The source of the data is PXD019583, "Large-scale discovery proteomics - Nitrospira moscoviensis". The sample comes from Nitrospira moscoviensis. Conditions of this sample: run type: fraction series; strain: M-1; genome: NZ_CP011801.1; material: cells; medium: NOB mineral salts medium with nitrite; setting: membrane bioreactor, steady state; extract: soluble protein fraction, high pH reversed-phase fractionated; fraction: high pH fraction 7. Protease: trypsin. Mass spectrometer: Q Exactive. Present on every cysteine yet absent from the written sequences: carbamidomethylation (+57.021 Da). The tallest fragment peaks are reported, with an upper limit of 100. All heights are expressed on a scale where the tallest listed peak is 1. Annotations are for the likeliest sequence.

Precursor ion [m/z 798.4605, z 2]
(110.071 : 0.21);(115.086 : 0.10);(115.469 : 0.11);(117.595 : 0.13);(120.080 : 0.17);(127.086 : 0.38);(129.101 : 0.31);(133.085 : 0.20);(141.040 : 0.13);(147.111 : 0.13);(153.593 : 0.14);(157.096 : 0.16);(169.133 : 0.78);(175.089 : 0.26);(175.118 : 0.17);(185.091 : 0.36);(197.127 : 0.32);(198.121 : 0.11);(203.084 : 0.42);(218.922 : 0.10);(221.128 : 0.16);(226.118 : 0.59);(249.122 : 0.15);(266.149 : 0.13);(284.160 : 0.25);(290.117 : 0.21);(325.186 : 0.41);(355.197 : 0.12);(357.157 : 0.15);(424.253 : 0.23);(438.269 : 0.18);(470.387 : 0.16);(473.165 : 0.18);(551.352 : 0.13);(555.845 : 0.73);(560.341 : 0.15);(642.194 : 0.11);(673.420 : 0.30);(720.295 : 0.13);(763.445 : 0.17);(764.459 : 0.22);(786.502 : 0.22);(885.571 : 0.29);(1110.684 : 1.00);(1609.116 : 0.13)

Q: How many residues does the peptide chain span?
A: It has 15 residues.

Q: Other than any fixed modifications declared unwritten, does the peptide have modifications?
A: No, there is none to report.

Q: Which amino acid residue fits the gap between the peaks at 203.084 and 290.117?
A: Subtraction gives 87.033, which matches the residue mass of serine (S) (87.032).

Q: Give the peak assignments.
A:
  147.111 y1
  560.341 y5
  673.420 y6
  786.502 y7
  885.571 y8
  1110.684 y10
  555.845 y10++
  203.084 b2
  290.117 b3
  129.101 y1-H2O
  175.089 a2
  266.149 int SPV-H2O
  284.160 int SPV
  325.186 int VPQ
  424.253 int VPQV
  438.269 int PQVL
  551.352 int PQVLL

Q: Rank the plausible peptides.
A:
1) AMSPVPQVLLNVTVK (99%)

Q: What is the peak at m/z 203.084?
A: The signal at m/z 203.084 is annotated b2: the first 2 residues (AM), charge 1+.

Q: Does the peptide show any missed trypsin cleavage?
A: No, none.

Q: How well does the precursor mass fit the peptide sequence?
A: The calculated m/z equals 798.4631; accordingly, the error equals -3.3 ppm.

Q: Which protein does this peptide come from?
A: Phosphoglucosamine mutase (glmM, A0A0K2GC66), residues 376 to 390.